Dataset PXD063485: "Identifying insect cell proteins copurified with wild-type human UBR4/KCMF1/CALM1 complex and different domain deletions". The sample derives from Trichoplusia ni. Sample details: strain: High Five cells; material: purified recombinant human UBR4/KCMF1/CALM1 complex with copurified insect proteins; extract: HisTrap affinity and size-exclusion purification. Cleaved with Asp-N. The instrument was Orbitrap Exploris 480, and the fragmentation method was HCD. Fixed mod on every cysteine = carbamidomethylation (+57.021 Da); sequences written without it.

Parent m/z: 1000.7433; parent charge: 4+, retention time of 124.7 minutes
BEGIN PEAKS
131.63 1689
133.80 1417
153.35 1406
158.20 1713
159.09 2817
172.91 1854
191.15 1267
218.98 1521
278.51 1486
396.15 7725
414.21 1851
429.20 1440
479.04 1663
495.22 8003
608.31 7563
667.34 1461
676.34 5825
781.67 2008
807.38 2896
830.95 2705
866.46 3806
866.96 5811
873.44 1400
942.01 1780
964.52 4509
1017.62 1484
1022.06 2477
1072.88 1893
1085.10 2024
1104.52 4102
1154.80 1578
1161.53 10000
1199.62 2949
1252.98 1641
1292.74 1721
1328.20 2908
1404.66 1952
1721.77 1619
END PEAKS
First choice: (+42.01)-SEHVLPAEEPIRFIAPVIQDNPTGWGPAEMPEQFR (90%)
Formula: C181H271N47O54S
Calculated mass: 3998.9625 Da
Precursor error: -4.6 ppm
Intensity explained: 64%
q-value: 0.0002
Order not fixed by the main ion series: S1-H3, P6-I14, P16-V17, I18-Q19, D20-N21, P22-W25, P27-E29, P31-R35
Peaks accounted for:
BEGIN PEAKS
131.63 1689 [unknown]
133.80 1417 [unknown]
153.35 1406 [unknown]
158.20 1713 [unknown]
159.09 2817 [immonium W]
172.91 1854 [unknown]
191.15 1267 [unknown]
218.98 1521 [unknown]
278.51 1486 [unknown]
396.15 7725 [b3]
414.21 1851 [unknown]
429.20 1440 [unknown]
479.04 1663 [unknown]
495.22 8003 [b4]
608.31 7563 [b5]
667.34 1461 [PVIQDN internal]
676.34 5825 [y5]
781.67 2008 [unknown]
807.38 2896 [y6]
830.95 2705 [b14 2+]
866.46 3806 [b15 2+]
866.96 5811 [b15 2+ isotope]
873.44 1400 [unknown]
942.01 1780 [unknown]
964.52 4509 [b17 2+]
1017.62 1484 [unknown]
1022.06 2477 [unknown]
1072.88 1893 [unknown]
1085.10 2024 [b19 2+]
1104.52 4102 [y9]
1154.80 1578 [unknown]
1161.53 10000 [y10]
1199.62 2949 [b21 2+]
1252.98 1641 [unknown]
1292.74 1721 [unknown]
1328.20 2908 [unknown]
1404.66 1952 [unknown]
1721.77 1619 [unknown]
END PEAKS